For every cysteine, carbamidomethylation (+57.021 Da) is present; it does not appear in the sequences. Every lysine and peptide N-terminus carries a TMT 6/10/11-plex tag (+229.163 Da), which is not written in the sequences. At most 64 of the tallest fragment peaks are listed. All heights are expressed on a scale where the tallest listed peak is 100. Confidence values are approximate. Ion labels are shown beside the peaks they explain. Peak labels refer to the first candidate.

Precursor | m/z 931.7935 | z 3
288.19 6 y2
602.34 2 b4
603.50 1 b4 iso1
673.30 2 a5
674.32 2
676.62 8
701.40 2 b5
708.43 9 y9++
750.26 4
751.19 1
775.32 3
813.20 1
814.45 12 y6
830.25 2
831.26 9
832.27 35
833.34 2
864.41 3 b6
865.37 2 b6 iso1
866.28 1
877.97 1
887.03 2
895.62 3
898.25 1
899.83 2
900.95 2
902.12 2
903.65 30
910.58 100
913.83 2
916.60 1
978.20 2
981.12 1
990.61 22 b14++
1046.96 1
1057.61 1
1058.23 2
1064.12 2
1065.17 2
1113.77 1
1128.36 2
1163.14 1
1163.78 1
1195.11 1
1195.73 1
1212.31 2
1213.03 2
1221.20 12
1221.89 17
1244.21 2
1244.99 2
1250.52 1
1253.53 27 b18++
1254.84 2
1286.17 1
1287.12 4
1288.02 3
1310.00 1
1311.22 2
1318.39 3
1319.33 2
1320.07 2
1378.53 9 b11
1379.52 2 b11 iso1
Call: SSPTVYNSPTDKEDYM(+15.99)TDLR - confident
Formula: C114[13C]8H191N27[15N]2O43S
Theoretical neutral mass: 2792.3580 Da
Error: +0.2 ppm
Protein match: Transmembrane protein 209 (TMEM209, Q96SK2)
Residues: 221-240
Order not shown by the fragments: S1-T4, N7-D11, K12-D14, Y15-D18, L19-R20

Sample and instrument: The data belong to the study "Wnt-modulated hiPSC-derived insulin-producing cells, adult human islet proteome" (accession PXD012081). Species sampled: Homo sapiens. Recorded for this sample: run type: fraction series; material: hiPSC-derived pancreatic endocrine cells and adult pancreatic islets (mixed in TMT pool); extract: basic pH reversed-phase peptide fraction. Proteolysis: trypsin. MS instrument: Orbitrap Fusion | fragmentation: CID. The fragment scans are low resolution (about ±0.5 m/z).